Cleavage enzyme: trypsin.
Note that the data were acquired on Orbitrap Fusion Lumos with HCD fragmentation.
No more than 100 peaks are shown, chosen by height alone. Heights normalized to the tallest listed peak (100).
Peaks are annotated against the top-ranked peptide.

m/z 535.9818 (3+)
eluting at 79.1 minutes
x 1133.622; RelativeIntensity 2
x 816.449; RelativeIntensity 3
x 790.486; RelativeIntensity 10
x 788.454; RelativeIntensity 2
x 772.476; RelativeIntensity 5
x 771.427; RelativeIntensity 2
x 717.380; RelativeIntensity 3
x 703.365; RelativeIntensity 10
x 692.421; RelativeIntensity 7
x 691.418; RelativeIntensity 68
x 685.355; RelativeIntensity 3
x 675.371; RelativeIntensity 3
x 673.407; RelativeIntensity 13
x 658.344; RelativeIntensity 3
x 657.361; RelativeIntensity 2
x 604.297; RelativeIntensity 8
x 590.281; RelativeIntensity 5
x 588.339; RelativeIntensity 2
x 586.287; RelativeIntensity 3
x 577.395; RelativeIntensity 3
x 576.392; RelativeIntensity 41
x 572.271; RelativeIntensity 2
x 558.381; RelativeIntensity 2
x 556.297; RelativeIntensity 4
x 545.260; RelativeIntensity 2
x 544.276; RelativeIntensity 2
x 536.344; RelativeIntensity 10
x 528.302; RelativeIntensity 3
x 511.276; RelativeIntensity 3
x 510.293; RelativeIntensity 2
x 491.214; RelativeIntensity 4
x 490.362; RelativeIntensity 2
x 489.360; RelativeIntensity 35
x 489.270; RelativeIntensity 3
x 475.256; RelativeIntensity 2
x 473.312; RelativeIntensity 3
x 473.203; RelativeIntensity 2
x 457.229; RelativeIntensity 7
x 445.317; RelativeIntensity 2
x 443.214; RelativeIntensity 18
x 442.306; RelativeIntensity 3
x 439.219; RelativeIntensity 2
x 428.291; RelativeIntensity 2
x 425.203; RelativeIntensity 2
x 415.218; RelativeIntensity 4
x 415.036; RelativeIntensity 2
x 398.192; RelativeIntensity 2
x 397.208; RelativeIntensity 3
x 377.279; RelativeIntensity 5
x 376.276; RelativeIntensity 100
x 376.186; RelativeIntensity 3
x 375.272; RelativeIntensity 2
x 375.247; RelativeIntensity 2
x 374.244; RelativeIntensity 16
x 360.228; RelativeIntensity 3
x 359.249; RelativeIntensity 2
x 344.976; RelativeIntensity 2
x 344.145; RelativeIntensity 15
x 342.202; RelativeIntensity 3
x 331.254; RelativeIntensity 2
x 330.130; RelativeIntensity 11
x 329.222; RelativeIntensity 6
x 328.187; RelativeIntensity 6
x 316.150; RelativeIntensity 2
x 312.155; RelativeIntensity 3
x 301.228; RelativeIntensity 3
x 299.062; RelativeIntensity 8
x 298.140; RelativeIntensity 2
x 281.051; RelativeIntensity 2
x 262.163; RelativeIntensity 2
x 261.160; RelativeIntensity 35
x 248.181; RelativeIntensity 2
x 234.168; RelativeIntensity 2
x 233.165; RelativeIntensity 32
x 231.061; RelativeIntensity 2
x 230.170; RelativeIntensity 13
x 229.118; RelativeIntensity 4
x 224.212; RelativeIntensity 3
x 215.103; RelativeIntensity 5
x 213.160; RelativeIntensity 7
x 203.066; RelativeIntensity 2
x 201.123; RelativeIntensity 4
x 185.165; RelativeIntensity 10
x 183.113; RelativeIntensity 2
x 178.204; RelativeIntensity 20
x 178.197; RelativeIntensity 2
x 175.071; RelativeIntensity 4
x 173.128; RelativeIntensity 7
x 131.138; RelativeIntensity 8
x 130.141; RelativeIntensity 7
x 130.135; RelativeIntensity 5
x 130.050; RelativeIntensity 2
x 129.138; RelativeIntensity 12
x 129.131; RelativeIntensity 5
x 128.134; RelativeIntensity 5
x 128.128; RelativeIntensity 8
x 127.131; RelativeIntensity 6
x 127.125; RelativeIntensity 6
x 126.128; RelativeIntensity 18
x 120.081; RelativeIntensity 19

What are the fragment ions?
y1+ at 376.28 | y2+ at 489.36 | y3+ at 576.39 | y4+ at 691.42 | y5+ at 790.49 | y8+ at 1133.62 | b2+ at 261.16 | b3+ at 374.24 | b4+ at 473.31 | b5+ at 588.34 | b6+ at 703.37 | b7+ at 816.45 | y1-NH3+ at 359.25 | y3-H2O+ at 558.38 | y4-H2O+ at 673.41 | y5-H2O+ at 772.48 | b6-H2O+ at 685.36 | a2+ at 233.17 | a4+ at 445.32 | a6+ at 675.37 | a7+ at 788.45 | SL-CO internal at 173.13 | DS-CO internal at 175.07 | SL-H2O internal at 183.11 | LV-CO internal at 185.17 | SL internal at 201.12 | DS internal at 203.07 | LV internal at 213.16 | VD internal at 215.10 | DL internal at 229.12 | DD internal at 231.06 | DSL-H2O internal at 298.14 | DSL internal at 316.15 | LVD internal at 328.19 | VDD internal at 330.13 | DDL internal at 344.15 | FLV internal at 360.23 | LVDS internal at 415.22 | LVDD internal at 443.21 | FLVD internal at 475.26 | immonium F at 120.08 | tag ion at 230.17 | reporter at 126.13 | reporter at 127.13 | reporter at 127.13 | reporter at 128.13 | reporter at 128.13 | reporter at 129.13 | reporter at 129.14 | reporter at 130.14 | reporter at 130.14 | reporter at 131.14 | a2+ isotope at 234.17 | b2+ isotope at 262.16 | b3+ isotope at 375.25 | y1+ isotope at 377.28 | y2+ isotope at 490.36 | y3+ isotope at 577.40 | y4+ isotope at 692.42

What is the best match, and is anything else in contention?
LFLVDDLVDSLK(+229.16) - very strong, 99%

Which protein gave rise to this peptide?
Reticulon-4 (Rtn4, Q99P72), residues 1079 to 1090.